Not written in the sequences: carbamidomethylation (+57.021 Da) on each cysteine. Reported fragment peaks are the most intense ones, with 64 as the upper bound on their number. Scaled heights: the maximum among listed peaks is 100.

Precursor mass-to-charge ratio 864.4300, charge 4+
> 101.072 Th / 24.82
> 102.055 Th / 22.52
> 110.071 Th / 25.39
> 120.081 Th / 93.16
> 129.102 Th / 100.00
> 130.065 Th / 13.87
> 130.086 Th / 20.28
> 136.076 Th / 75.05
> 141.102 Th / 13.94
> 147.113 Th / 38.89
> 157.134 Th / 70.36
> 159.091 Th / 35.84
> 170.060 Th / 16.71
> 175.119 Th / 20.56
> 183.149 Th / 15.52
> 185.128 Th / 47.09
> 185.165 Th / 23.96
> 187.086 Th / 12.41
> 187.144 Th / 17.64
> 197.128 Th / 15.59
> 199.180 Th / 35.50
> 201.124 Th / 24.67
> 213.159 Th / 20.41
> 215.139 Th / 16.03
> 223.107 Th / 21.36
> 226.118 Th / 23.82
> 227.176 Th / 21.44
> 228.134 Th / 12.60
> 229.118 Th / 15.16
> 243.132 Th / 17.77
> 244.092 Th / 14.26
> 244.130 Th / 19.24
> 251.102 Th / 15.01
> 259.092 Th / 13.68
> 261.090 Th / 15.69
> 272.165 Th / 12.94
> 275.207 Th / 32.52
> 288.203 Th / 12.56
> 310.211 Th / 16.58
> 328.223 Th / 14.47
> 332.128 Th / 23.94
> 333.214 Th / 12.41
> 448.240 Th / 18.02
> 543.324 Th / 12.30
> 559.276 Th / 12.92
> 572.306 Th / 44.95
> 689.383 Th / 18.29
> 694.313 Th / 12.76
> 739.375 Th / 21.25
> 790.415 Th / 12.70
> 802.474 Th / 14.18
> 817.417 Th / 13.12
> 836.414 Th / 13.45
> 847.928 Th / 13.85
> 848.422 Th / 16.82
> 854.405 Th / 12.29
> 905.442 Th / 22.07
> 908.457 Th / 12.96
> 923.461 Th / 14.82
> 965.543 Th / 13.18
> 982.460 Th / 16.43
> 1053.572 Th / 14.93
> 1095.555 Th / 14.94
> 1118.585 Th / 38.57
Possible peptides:
1) LASYLDKVQALEEANN(+0.98)DLENKIQDWYDKK | 65%
2) LASYLDKVQ(+0.98)ALEEANNDLENKIQDWYDKK | 10%
3) LASYLDKVQALEEAN(+0.98)NDLENKIQDWYDKK | 10%
4) LASYLDKVQALEEANNDLEN(+0.98)KIQDWYDKK | 5%
Localization is not certain.
From protein: Keratin, type I cytoskeletal 9 (KRT9, P35527)
Peaks accounted for for the leading candidate:
101.072 imm. Q
102.055 imm. E
129.102 y1-H2O
130.086 y1-NH3
136.076 imm. Y
147.113 y1
157.134 a2
159.091 imm. W
185.128 b2
272.165 b3
275.207 y2
739.375 y5
790.415 y12 2+
847.928 y13 2+
854.405 y6
905.442 y14 2+
982.460 y7
1095.555 y8

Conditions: The sample material stems from Homo sapiens. Experimental condition: strain: ZR-75-1; material: cultured breast cancer cells; health: breast carcinoma cell line; method: label-free LC-MS/MS, Q Exactive. Proteolysis was carried out with trypsin. Acquired with HCD fragmentation.